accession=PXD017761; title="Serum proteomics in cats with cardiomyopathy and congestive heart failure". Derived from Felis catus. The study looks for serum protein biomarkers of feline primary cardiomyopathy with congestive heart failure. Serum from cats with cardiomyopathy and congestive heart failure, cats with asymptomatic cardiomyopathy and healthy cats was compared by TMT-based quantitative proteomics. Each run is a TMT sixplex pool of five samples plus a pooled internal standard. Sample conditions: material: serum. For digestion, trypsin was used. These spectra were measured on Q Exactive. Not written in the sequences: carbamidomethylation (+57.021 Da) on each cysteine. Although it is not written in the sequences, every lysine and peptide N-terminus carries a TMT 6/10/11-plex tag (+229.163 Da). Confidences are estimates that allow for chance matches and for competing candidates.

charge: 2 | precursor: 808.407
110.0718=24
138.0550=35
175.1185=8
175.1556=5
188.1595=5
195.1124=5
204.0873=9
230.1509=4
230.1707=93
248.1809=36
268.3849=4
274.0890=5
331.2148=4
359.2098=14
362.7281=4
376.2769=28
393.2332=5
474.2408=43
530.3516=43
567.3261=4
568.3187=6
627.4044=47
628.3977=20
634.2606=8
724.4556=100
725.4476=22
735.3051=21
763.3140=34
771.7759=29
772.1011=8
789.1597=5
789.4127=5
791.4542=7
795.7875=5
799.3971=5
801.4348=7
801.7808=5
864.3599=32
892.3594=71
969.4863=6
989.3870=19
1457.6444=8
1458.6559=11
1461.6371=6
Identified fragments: 376.2769 = y1; 530.3516 = y3; 627.4044 = y4; 724.4556 = y5; 362.7281 = y5^2; 359.2098 = b1; 474.2408 = b2; 763.3140 = b4; 892.3594 = b5; 331.2148 = a1; 864.3599 = a5; 799.3971 = parent-18^2; 195.1124 = int. PP; 230.1707 = tag ion
Suggested sequence: EDCEEPPPGK
Confidence: 0.99
Lower-ranked matches: none
Chemical formula: C63[13C]8H112N14[15N]2O24S
Intensity explained: 61%
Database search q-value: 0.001
Precursor neutral mass: 1614.799 Da
Peptide ends: one end was not made by the enzyme
Order taken from the database: C3-E4, P8-G9